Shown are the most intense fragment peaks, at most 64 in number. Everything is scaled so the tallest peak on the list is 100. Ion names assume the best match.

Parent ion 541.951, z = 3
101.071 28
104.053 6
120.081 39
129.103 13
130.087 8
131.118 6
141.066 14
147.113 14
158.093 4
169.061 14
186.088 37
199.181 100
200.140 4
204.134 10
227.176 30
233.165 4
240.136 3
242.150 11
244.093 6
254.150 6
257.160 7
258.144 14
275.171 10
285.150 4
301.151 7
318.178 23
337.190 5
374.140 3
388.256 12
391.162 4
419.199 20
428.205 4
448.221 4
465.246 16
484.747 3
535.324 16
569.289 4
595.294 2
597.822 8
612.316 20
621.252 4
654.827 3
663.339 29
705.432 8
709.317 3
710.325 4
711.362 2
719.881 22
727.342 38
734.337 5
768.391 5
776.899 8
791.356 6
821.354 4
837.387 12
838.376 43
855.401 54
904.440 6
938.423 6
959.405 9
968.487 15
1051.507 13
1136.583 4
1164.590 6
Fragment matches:
m/z 101.071: immonium Q
m/z 104.053: immonium M
m/z 120.081: immonium F
m/z 129.103: y1-H2O
m/z 130.087: y1-NH3
m/z 147.113: y1
m/z 158.093: a2
m/z 169.061: b2-NH3
m/z 186.088: b2
m/z 257.160: y2-H2O
m/z 258.144: y2-NH3
m/z 275.171: y2
m/z 285.150: b5-NH3²⁺
m/z 388.256: y3
m/z 535.324: y4
m/z 569.289: b5-NH3
m/z 597.822: y10²⁺
m/z 654.827: y11-NH3²⁺
m/z 663.339: y11²⁺
m/z 705.432: y6
m/z 711.362: y12-NH3²⁺
m/z 719.881: y12²⁺
m/z 768.391: y13-NH3²⁺
m/z 776.899: y13²⁺
m/z 959.405: b9-NH3
Proposed sequence: ANIMRMSDGLFLQK
Probability correct: 99%
Monoisotopic mass: 1622.8273 Da
Intensity explained: 38%
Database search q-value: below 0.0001
From protein: Isocitrate dehydrogenase [NAD] subunit alpha, mitochondrial (Idh3a, Q9D6R2)
Residues: 201-214
Organism: Mus musculus
Probably mixed in: LLQDFFNGK (2+, m/z 541.29): y2 204.134, b2 227.176, y3 318.178, y4 465.246, y5 612.316, y6 727.342, y7 855.401, y8 968.487

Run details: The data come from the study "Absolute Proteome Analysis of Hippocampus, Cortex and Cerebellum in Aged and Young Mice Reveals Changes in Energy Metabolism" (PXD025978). Material from Mus musculus was analysed. Sample conditions: strain: C57BL/10J; extract: SDS lysate, MED FASP LysC and trypsin digest. Proteins were proteolysed with trypsin. Fragmentation by HCD; spectra measured on Q Exactive HF.